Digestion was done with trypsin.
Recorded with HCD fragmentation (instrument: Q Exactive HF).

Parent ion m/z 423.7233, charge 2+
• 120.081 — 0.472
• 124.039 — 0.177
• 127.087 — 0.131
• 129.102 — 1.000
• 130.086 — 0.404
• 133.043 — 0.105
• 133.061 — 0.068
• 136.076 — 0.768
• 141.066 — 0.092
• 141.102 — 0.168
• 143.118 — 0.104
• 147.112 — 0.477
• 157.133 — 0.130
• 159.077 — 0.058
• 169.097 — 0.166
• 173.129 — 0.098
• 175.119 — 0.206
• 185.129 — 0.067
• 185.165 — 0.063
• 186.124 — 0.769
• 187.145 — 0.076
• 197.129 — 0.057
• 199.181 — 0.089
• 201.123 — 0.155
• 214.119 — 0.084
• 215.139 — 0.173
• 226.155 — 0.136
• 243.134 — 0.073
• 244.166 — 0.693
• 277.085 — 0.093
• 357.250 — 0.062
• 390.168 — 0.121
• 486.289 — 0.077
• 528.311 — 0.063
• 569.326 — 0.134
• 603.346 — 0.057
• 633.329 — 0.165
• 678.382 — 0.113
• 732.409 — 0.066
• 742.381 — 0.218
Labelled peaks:
129.10: y1-H2O
186.12: a2
244.17: y2
147.11: y1
130.09: y1-NH3
633.33: y5
226.16: y2-H2O
569.33: y5-CH4SO
390.17: internal M[Oxidation]EL
214.12: b2
486.29: y4
357.25: y3
Candidate peptides:
* NVM[Oxidation]ELPK (99%)
Bond coverage: 5 of 6; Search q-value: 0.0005